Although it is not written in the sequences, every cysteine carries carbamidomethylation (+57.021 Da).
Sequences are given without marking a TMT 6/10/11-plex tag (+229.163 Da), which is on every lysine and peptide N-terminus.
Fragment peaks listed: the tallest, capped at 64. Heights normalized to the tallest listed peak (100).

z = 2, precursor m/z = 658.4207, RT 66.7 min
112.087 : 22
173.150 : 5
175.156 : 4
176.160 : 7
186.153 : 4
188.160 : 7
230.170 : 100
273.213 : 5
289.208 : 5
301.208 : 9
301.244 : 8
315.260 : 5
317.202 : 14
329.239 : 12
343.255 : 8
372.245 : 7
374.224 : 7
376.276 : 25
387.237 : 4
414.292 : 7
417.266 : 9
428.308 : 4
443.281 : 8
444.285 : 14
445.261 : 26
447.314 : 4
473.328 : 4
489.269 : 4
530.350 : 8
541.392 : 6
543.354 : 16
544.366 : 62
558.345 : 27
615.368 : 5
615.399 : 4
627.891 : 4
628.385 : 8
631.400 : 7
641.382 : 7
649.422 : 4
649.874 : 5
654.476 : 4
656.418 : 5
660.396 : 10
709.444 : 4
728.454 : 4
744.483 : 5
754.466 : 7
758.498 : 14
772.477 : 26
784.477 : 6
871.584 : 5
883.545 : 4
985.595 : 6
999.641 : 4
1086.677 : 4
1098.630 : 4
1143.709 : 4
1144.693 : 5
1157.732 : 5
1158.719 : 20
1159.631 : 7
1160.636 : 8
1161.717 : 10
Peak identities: {"376.28": "y1 +K", "447.31": "y2 +A", "544.37": "y3 +P", "758.50": "y5 +TL", "871.58": "y6 +I", "999.64": "y8 +GA", "317.20": "b1 +S", "374.22": "b2 +G", "445.26": "b3 +A", "558.35": "b4 +I", "772.48": "b6 +TL", "641.38": "b5-H2O", "754.47": "b6-H2O", "289.21": "a1", "417.27": "a3", "530.35": "a4", "744.48": "a6", "649.42": "prec-H2O²⁺", "230.17": "whole tag"}
Best candidate: SGAITLPAK
Est. probability: 0.99
Next best: none close
Modifications: only the fixed ones
Formula: C54[13C]8H108N12[15N]2O16
Calculated mass: 1314.8277 Da
Explained intensity: 53%
Cleavages seen: 7 of 8
Stretches of unproven order: T5-L6

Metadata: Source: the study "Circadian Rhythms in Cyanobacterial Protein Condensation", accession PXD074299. The sample comes from Synechococcus elongatus PCC 7942 = FACHB-805. Conditions of this sample: strain: PCC 7942; time: dusk; extract: soluble supernatant fraction. The enzyme used for digestion was trypsin. Instrument = Orbitrap Fusion Lumos; fragmentation = HCD.